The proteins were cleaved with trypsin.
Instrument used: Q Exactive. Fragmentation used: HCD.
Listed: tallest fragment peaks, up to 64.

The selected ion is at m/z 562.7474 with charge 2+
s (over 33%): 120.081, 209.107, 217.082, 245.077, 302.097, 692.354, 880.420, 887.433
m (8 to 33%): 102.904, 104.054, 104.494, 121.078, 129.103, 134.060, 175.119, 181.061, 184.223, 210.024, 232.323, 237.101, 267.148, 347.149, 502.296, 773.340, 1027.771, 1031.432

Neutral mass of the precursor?
The neutral mass is 1123.480 Da, from (m/z − 1.00728) × 2.

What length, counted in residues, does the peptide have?
Residues: 9.

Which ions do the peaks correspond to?
175.119 = y1, 692.354 = y5, 880.420 = y7, 245.077 = b2, 302.097 = b3, 217.082 = a2, 104.054 = imm. M

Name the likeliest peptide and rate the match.
- DEGMMSLWR [strong, 95%]

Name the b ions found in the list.
b2 and b3.

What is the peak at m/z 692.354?
At m/z 692.354: y5, corresponding to the last 5 residues (MSLWR), charge 1+.